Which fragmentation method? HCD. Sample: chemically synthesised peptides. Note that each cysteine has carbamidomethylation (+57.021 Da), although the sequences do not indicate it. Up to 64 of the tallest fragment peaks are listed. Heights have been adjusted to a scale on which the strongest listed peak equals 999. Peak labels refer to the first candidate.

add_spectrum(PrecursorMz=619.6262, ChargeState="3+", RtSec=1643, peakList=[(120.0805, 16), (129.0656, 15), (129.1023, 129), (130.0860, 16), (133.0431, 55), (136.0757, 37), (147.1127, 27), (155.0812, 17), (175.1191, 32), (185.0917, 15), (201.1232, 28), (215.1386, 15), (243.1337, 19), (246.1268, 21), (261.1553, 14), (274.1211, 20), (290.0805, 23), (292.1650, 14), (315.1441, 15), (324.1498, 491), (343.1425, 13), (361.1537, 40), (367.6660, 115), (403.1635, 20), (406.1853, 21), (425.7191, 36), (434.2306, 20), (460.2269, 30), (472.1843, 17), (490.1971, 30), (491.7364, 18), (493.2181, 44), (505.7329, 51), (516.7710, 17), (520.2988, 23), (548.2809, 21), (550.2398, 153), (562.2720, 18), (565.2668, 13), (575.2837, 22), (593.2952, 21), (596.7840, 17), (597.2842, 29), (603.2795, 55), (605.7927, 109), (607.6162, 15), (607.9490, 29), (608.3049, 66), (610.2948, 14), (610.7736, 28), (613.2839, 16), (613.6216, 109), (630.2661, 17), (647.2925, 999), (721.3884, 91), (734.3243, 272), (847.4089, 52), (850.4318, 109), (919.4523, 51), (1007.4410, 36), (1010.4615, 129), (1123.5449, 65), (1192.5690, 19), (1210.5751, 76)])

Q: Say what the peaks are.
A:
y6: 647.2925
y6^2: 324.1498
y7: 734.3243
y5: 550.2398
b8: 1010.4615
y7^2: 367.6660
b7: 850.4318
b10^2: 605.7927
precursor-18^3: 613.6216
b6: 721.3884
b10: 1210.5751
b5: 608.3049
b9: 1123.5449
C(cam) immonium: 133.0431
y8: 847.4089
b8^2: 505.7329
y4: 493.2181
internal-CLS: 361.1537
Y immonium: 136.0757
y9: 1007.4410
b7^2: 425.7191
y1: 175.1191
internal-ECLS: 490.1971
b10-17^2: 597.2842
internal-LS: 201.1232
internal-EC: 290.0805
internal-CL-28: 246.1268
y3: 406.1853
internal-IEC: 403.1635
internal-CL: 274.1211
internal-IE: 243.1337
b10-18: 1192.5690
b9^2: 562.2720
b10-18^2: 596.7840
internal-PG: 155.0812
y6-17: 630.2661
internal-IE-28: 215.1386
y6-18^2: 315.1441
internal-SP: 185.0917
b2: 292.1650
internal-CLS-18: 343.1425

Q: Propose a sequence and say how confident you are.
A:
  KYSTQIECLSPGSACR: 0.99

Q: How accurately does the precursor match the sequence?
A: Theoretical m/z 619.6258; mass error +0.6 ppm.

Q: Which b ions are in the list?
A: b2, b5, b6, b7, b8, b9 and b10.